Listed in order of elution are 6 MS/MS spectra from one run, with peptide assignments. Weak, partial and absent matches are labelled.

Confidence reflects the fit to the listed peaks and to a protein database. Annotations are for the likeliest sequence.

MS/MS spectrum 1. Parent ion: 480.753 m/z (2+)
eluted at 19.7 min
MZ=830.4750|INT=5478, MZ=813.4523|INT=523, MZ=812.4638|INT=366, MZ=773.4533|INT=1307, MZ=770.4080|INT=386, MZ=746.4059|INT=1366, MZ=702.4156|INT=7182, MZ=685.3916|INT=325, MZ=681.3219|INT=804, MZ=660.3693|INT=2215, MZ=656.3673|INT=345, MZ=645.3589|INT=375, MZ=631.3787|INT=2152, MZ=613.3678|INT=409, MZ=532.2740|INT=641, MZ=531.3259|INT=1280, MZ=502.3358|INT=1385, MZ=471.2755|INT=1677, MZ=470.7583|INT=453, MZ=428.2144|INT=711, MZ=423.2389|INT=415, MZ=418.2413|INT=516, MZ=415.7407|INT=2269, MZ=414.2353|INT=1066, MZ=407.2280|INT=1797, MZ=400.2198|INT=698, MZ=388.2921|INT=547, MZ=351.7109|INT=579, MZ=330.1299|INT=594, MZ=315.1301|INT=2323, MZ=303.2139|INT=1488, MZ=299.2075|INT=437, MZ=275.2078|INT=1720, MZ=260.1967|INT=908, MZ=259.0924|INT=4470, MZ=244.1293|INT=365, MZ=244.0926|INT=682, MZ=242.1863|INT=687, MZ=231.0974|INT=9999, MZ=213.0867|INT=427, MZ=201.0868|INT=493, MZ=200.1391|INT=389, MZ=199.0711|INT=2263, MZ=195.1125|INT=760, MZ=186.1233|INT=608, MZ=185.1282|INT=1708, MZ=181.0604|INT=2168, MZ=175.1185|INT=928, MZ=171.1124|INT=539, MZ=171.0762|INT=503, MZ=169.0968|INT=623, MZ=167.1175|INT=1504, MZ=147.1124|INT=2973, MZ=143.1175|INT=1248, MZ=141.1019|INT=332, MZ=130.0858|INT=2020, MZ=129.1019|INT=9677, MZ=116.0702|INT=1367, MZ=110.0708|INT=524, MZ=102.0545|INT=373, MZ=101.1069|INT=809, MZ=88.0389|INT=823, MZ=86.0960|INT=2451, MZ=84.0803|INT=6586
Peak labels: [(84.0803, "K-NH3 immonium"), (86.0960, "L/I immonium"), (88.0389, "a1"), (101.1069, "K immonium"), (102.0545, "E immonium"), (129.1019, "y1-H2O"), (130.0858, "y1-NH3"), (147.1124, "y1"), (231.0974, "a2"), (259.0924, "b2"), (275.2078, "y2"), (315.1301, "int(AEN)"), (330.1299, "b3"), (351.7109, "y6²⁺"), (388.2921, "y3"), (414.2353, "y7-H2O²⁺"), (423.2389, "y7²⁺"), (428.2144, "int(AENL)"), (502.3358, "y4"), (613.3678, "y5-H2O"), (631.3787, "y5"), (685.3916, "y6-NH3"), (702.4156, "y6")]
Possible sequences:
* DE[Methyl]AENLKK (confidence 80%)
* D[Methyl]EAENLKK (confidence 10%)
Positional isomers that this scan does not fully resolve.

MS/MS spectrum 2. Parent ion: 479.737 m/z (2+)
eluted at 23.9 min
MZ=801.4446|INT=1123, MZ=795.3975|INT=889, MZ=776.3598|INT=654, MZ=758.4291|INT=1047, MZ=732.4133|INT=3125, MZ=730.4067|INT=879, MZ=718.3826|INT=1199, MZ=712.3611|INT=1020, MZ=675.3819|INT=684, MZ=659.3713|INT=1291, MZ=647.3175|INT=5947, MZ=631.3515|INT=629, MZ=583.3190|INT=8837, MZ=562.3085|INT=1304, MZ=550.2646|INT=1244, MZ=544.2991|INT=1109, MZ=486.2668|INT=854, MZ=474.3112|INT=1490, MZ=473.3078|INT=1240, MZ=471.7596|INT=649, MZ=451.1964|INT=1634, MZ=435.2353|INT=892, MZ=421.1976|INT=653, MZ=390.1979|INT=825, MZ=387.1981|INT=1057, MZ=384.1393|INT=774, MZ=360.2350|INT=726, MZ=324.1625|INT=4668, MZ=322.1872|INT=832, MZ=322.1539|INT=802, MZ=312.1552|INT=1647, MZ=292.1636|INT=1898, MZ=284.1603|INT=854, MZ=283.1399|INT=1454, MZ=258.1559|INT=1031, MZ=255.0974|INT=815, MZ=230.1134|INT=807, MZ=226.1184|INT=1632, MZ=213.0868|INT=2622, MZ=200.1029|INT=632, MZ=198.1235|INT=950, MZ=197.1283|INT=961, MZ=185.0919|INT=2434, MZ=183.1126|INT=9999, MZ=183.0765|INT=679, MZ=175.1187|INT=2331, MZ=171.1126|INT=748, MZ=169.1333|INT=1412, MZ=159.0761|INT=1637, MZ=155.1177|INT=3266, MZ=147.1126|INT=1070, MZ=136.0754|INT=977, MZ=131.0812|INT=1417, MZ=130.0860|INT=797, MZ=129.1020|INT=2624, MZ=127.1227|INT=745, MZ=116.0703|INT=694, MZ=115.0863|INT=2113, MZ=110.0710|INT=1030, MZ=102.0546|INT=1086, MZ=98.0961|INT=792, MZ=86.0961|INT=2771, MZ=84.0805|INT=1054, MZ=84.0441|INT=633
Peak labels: [(84.0441, "E-H2O immonium"), (98.0961, "a1"), (102.0546, "E immonium"), (155.1177, "a2"), (175.1187, "y1"), (183.1126, "b2"), (258.1559, "y2-CH4SO"), (284.1603, "a3"), (292.1636, "y5-CH4SO²⁺"), (312.1552, "b3"), (322.1539, "y2"), (324.1625, "y5²⁺"), (387.1981, "y3-CH4SO"), (451.1964, "y3"), (486.2668, "y4-CH4SO"), (550.2646, "y4"), (583.3190, "y5-CH4SO"), (647.3175, "y5"), (712.3611, "y6-CH4SO"), (776.3598, "y6")]
Possible sequences:
* [Delta:H(2)C(2)]-VGEPVEM[Oxidation]R (confidence 90%)
PTMs: an acetaldehyde adduct on the N-terminus and oxidation on M7 | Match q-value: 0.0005

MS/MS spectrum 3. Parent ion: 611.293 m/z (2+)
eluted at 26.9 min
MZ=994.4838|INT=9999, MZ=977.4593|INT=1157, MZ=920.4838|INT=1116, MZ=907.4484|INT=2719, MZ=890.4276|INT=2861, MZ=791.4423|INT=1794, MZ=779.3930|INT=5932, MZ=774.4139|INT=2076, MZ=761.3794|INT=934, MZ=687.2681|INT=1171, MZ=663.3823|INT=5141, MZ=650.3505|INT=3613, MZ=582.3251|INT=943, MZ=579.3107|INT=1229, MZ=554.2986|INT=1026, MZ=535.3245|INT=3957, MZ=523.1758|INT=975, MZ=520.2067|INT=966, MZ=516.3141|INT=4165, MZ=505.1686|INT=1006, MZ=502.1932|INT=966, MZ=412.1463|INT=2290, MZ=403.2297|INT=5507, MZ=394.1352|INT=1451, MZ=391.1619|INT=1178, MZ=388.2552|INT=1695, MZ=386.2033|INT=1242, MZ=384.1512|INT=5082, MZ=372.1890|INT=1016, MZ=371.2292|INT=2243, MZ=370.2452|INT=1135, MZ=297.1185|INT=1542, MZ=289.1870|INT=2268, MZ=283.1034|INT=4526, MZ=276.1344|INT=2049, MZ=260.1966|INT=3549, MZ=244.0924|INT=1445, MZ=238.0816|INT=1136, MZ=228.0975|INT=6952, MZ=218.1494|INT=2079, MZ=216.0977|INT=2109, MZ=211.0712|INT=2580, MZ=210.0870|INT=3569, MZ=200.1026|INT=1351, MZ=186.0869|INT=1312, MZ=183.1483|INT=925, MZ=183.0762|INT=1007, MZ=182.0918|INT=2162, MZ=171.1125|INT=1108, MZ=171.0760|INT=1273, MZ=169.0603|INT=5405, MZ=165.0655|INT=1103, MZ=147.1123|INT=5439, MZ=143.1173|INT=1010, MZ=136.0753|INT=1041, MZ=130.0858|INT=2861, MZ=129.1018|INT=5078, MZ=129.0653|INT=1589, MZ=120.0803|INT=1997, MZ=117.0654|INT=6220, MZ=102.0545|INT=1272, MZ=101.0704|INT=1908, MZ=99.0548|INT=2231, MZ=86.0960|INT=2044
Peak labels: [(86.0960, "L/I immonium"), (101.0704, "Q immonium"), (102.0545, "E immonium"), (120.0803, "F immonium"), (129.1018, "y1-H2O"), (130.0858, "y1-NH3"), (147.1123, "y1"), (200.1026, "a2"), (210.0870, "b2-H2O"), (211.0712, "b2-NH3"), (216.0977, "int(QS)"), (228.0975, "b2"), (260.1966, "y2"), (276.1344, "int(FQ)"), (297.1185, "b3-H2O"), (370.2452, "y3-H2O"), (371.2292, "y3-NH3"), (388.2552, "y3"), (391.1619, "int(DFQ)"), (520.2067, "int(QEDF)"), (535.3245, "y4"), (650.3505, "y5"), (761.3794, "y6-H2O"), (779.3930, "y6"), (890.4276, "y7-NH3"), (907.4484, "y7"), (977.4593, "y8-NH3"), (994.4838, "y8")]
Possible sequences:
* [Acetyl]-GQSQEDFQLK (confidence 80%)

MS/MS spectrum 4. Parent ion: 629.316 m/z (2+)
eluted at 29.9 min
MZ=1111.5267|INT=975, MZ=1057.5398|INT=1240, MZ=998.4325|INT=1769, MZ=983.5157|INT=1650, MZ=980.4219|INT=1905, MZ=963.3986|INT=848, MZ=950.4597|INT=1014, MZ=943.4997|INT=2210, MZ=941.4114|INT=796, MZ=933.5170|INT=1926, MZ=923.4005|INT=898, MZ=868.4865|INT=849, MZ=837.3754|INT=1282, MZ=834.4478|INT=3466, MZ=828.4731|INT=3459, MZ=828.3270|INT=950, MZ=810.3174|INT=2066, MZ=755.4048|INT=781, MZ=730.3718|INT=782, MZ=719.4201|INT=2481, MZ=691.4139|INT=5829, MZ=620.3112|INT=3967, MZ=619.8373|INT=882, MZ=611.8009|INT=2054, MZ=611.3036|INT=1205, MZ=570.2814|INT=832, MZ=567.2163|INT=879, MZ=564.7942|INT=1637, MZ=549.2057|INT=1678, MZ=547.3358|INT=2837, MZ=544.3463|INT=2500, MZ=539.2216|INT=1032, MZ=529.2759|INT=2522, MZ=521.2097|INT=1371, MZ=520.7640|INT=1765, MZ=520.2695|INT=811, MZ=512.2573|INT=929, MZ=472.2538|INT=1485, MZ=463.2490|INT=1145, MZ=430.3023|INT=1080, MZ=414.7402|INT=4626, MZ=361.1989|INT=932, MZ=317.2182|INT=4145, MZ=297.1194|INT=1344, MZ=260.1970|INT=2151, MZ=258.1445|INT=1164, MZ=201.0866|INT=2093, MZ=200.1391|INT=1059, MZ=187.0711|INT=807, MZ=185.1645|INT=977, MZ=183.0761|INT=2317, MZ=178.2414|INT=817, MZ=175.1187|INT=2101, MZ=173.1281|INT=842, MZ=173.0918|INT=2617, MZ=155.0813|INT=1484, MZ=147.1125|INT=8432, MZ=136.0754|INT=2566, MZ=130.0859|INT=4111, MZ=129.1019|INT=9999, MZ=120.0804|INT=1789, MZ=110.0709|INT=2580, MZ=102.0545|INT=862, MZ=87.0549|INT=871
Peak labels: [(87.0549, "N immonium"), (102.0545, "a1"), (110.0709, "H immonium"), (120.0804, "F immonium"), (129.1019, "y1-H2O"), (130.0859, "y1-NH3"), (147.1125, "y1"), (173.0918, "a2"), (183.0761, "b2-H2O"), (201.0866, "b2"), (260.1970, "y2"), (297.1194, "b3-H2O"), (317.2182, "y3"), (414.7402, "y7²⁺"), (430.3023, "y4"), (472.2538, "y8²⁺"), (520.7640, "y9-NH3²⁺"), (529.2759, "y9²⁺"), (539.2216, "a5"), (544.3463, "y5"), (549.2057, "b5-H2O"), (564.7942, "y10²⁺"), (567.2163, "b5"), (620.3112, "p-H2O²⁺"), (691.4139, "y6"), (810.3174, "b7-H2O"), (828.3270, "b7"), (828.4731, "y7"), (923.4005, "b8-H2O"), (941.4114, "b8"), (943.4997, "y8"), (980.4219, "b9-H2O"), (998.4325, "b9"), (1057.5398, "y9"), (1111.5267, "b10")]
Possible sequences:
* EANN[Deamidated]HFNIGLK (confidence 99%)
PTMs: deamidation on N4 | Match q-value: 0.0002

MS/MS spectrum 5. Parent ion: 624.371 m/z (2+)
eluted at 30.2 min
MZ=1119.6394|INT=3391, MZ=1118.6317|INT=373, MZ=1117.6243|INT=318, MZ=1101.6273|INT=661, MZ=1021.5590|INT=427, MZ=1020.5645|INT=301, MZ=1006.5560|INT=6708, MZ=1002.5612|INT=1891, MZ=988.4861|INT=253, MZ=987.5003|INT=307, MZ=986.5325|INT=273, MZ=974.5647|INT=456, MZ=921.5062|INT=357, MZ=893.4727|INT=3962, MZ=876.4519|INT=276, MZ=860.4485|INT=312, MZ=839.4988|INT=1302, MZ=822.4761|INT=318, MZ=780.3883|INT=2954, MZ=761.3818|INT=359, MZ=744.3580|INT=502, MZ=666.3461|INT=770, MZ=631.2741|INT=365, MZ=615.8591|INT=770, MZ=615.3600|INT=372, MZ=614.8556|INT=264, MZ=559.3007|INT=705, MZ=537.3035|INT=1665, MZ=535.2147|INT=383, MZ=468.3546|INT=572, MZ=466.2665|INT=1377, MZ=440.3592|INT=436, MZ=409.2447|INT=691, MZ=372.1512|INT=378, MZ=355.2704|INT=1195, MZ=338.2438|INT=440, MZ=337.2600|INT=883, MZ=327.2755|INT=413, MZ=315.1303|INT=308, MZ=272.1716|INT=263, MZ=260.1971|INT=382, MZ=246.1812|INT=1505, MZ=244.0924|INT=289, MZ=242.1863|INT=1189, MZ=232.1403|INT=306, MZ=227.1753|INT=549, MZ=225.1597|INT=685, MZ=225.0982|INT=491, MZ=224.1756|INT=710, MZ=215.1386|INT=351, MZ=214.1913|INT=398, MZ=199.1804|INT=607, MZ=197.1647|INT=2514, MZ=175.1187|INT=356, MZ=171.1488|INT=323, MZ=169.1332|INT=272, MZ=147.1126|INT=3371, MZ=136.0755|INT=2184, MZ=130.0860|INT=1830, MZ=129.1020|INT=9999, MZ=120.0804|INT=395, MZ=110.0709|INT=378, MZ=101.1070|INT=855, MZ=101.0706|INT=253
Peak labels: [(101.1070, "a1"), (129.1020, "y1-H2O"), (130.0860, "y1-NH3"), (136.0755, "Y immonium"), (147.1126, "y1"), (199.1804, "int(LL-CO)"), (214.1913, "a2"), (224.1756, "b2-H2O"), (225.1597, "b2-NH3"), (227.1753, "int(LL)"), (242.1863, "b2"), (244.0924, "int(NE)"), (246.1812, "y2"), (315.1303, "int(NEA)"), (327.2755, "a3"), (337.2600, "b3-H2O"), (338.2438, "b3-NH3"), (355.2704, "b3"), (372.1512, "int(NEAG)"), (409.2447, "y3"), (440.3592, "a4"), (466.2665, "y4"), (468.3546, "b4"), (537.3035, "y5"), (615.3600, "p-H2O²⁺"), (615.8591, "p-NH3²⁺"), (666.3461, "y6"), (780.3883, "y7"), (822.4761, "b8-NH3"), (839.4988, "b8"), (876.4519, "y8-NH3"), (893.4727, "y8"), (974.5647, "a9"), (1002.5612, "b9"), (1006.5560, "y9"), (1101.6273, "b10"), (1119.6394, "y10")]
Possible sequences:
* KLLLNEAGYVK (confidence 99%)
PTMs: none | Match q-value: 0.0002

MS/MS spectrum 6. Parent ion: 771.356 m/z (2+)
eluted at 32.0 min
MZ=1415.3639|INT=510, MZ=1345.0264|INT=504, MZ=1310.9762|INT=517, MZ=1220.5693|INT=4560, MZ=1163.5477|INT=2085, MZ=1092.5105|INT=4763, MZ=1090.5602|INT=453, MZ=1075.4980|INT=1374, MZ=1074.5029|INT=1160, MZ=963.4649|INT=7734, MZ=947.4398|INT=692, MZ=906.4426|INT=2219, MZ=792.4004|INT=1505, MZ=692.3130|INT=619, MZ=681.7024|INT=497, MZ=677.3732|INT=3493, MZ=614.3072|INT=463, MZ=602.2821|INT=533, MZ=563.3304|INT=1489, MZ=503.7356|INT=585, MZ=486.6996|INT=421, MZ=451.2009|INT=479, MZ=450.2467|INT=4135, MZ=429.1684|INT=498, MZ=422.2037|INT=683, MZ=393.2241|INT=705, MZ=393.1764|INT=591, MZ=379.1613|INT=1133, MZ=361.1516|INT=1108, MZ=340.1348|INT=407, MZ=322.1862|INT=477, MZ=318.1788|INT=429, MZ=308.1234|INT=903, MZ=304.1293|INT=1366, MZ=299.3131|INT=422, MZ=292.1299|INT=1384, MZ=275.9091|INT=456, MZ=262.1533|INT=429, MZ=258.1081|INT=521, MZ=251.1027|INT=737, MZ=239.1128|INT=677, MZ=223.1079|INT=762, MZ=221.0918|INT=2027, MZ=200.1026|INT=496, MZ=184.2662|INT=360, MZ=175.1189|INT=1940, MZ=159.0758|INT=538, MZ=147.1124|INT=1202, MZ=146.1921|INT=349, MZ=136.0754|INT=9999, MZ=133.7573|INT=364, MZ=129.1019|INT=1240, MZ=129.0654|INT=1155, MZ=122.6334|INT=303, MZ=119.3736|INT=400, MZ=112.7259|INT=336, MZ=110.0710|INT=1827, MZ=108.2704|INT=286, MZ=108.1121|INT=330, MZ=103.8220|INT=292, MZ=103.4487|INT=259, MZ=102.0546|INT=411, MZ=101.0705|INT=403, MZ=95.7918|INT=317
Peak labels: [(101.0705, "int(GA-CO)"), (129.0654, "int(GA)"), (136.0754, "Y immonium"), (159.0758, "b2"), (175.1189, "y1"), (221.0918, "int(YG)"), (223.1079, "int(SY-CO)"), (251.1027, "int(SY)"), (258.1081, "int(GAQ[Deamidated])"), (292.1299, "int(YGA)"), (304.1293, "b3-H2O"), (308.1234, "int(SYG)"), (322.1862, "y2"), (361.1516, "b4-H2O"), (379.1613, "b4"), (393.2241, "y3"), (450.2467, "y4"), (563.3304, "y5"), (677.3732, "y6"), (692.3130, "y13²⁺"), (792.4004, "y7"), (906.4426, "y8"), (963.4649, "y9"), (1074.5029, "y10-H2O"), (1075.4980, "y10-H2O isotope"), (1092.5105, "y10"), (1163.5477, "y11"), (1220.5693, "y12")]
Possible sequences:
* ASYGAQ[Deamidated]GNDNIGAFR (confidence 99%)
PTMs: deamidation on Q6 | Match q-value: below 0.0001

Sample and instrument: The specimen is from Prevotella intermedia ATCC 25611 = DSM 20706. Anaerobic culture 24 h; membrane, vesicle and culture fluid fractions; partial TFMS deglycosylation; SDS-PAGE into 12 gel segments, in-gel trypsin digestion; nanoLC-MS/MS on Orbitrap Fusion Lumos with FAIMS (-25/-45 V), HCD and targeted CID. Sample conditions: strain: ATCC 25611; medium: brain-heart infusion and tryptic soy broth with hemin, vitamin K and cysteine; time: 24 h growth. Protease used: trypsin. Spectra were acquired on Orbitrap Fusion Lumos.